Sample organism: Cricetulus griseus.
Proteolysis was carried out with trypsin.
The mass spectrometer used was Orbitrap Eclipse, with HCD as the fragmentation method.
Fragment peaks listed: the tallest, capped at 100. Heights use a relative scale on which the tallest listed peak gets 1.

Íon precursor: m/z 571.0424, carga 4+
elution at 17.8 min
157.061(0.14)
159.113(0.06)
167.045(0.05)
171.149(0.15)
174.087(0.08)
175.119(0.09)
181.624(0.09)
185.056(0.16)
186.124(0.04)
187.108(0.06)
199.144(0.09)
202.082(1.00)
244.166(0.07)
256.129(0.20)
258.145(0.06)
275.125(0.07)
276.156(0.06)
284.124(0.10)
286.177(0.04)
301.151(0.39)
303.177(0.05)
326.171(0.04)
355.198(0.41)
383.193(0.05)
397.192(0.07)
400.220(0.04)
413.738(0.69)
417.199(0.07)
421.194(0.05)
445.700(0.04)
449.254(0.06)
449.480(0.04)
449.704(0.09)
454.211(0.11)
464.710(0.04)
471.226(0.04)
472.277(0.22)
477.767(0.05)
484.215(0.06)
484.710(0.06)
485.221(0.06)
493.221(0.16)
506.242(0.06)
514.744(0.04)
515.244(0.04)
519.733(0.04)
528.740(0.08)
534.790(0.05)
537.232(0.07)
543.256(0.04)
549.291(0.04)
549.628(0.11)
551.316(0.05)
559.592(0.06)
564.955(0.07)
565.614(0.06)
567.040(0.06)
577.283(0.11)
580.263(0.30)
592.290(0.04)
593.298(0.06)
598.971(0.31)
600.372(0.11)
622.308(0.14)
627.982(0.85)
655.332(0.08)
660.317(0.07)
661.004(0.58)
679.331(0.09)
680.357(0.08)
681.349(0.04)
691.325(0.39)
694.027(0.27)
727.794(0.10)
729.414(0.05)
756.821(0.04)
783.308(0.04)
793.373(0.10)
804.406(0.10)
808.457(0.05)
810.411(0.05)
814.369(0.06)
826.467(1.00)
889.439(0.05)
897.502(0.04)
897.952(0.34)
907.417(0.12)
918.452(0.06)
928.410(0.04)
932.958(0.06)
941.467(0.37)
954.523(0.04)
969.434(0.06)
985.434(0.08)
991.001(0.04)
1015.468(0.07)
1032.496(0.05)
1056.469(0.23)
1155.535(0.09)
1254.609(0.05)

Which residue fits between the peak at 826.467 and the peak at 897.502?
Difference 71.035, in line with alanine (A) (residue mass 71.037).

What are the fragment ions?
m/z 159.113: internal-VS-CO
m/z 171.149: internal-VV-CO
m/z 174.087: a2+
m/z 185.056: b2-NH3+
m/z 187.108: internal-VS
m/z 199.144: internal-VV
m/z 202.082: b2+
m/z 258.145: y2-H2O+
m/z 276.156: y2+
m/z 284.124: b3-NH3+
m/z 286.177: internal-VVS
m/z 301.151: b3+
m/z 326.171: internal-PVE
m/z 355.198: internal-PEK
m/z 383.193: b4-NH3+
m/z 400.220: b4+
m/z 413.738: y7++
m/z 449.254: y8++
m/z 472.277: y4+
m/z 477.767: y9++
m/z 534.790: y10++
m/z 551.316: internal-PEKPV
m/z 598.971: y16+++
m/z 600.372: y5+
m/z 627.982: y17+++
m/z 661.004: y18+++
m/z 680.357: internal-PEKPVE
m/z 694.027: y19+++
m/z 729.414: y6+
m/z 808.457: y7-H2O+
m/z 826.467: y7+
m/z 889.439: y16-NH3++
m/z 897.502: y8+
m/z 897.952: y16++
m/z 932.958: y17-NH3++
m/z 941.467: y17++
m/z 954.523: y9+
m/z 991.001: y18++

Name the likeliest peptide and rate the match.
SNVVSPTRNEENGAPEKPVEK
Estimated probability: 99%
Apparently also in the isolation window: HHAAYVNNLNATEEK/3 at m/z 570.95, with b2+ 275.125, b4+ 417.199, y4+ 506.242, y5+ 577.283, b5+ 580.263, b6+ 679.331, y6+ 691.325, b7+ 793.373, y7+ 804.406, b8+ 907.417, y8+ 918.452, y9+ 1032.496